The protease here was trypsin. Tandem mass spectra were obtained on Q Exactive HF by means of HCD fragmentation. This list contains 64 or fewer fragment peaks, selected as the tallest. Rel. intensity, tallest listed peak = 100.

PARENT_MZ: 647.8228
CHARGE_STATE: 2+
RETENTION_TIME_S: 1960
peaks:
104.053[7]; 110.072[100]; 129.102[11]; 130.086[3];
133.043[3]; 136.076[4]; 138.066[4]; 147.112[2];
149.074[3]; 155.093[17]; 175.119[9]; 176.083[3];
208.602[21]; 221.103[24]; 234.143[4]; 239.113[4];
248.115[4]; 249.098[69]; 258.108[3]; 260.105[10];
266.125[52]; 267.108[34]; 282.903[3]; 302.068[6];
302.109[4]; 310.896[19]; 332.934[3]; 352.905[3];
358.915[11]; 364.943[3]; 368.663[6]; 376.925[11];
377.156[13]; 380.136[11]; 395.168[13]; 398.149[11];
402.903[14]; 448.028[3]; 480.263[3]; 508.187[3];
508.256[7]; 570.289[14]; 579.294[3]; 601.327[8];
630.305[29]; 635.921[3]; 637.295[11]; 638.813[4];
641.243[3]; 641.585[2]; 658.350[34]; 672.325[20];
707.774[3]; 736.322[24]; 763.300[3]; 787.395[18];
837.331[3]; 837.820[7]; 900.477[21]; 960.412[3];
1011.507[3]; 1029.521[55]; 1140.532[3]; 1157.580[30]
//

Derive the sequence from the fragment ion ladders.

The precursor's neutral mass is 1293.631 Da, given m/z 647.8228 and charge 2+.

y series read C-terminus first; origin at water plus a proton (19.018):
y1 175.119: +156.101 = R
y 601.327: +426.208 = residues not identified by this step
y 658.350: +57.023 = G
y 787.395: +129.045 = E
y 900.477: +113.082 = L/I
y 1029.521: +129.044 = E
y 1157.580: +128.059 = Q
Beyond the last y ion, up to the whole peptide (MH+): 137.06 = H

We read the b series from the N-terminus, starting from a proton (1.007):
b2 266.125: +265.118 = possibly H + Q (order not shown)
b3 395.168: +129.043 = E
b4 508.256: +113.088 = L/I
b5 637.295: +129.039 = E

Partial sequence: HQELEG[gap 426.208]R. I and L are not distinguished.

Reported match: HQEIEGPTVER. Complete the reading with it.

Gap 426.208 -> PTVE (426.211)
The peptide's calculated mass is 1293.631 Da.

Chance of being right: 0.99
Explained peaks:
ion	m/z
Imm-H	110.072
y1	175.119
b2-H2O	248.115
b2-NH3	249.098
QE internal	258.108
b2	266.125
b3-H2O	377.156
b3	395.168
b4	508.256
y10-H2O^2	570.289
y10^2	579.294
y5	601.327
b5	637.295
prec-H2O^2	638.813
y6	658.350
y7	787.395
y8	900.477
y9-H2O	1011.507
y9	1029.521
y10	1157.580